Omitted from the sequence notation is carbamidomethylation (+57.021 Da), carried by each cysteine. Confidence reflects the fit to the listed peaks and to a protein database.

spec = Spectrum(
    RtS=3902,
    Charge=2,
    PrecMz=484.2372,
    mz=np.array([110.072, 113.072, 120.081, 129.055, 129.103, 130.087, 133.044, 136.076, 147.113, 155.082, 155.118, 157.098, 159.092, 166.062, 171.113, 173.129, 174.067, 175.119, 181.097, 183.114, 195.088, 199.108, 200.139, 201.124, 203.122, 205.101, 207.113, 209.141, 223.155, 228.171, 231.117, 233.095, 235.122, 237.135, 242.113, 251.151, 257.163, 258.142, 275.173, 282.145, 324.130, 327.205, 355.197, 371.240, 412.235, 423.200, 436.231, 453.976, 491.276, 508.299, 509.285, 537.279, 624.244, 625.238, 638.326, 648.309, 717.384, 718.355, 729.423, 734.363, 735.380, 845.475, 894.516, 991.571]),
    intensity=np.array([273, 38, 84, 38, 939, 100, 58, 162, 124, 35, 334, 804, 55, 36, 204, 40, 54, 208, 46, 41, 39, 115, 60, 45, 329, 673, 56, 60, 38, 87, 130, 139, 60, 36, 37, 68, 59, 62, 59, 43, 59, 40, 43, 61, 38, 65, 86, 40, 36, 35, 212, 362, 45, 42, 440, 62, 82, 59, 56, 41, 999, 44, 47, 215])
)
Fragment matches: y1 175.119; y3 436.231; y4 537.279; y5 638.326; y6 735.380; b2 233.095; y6-NH3 718.355; a2 205.101; imm(F) 120.081
Plausible peptides:
1) TMPTTFNR - 99%
PTMs: none
Theoretical neutral mass: 966.4593 Da
Error: +0.6 ppm
Intensity explained: 34%
Neutral mass: 966.460 Da
Order not shown by the fragments: T1-M2, F6-N7

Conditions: The biological source of the sample is Homo sapiens. The sample: strain: HEK293T; material: cells; method: Q Exactive, data-dependent MS/MS. Proteins were proteolysed with trypsin. The peptide ions were fragmented by HCD.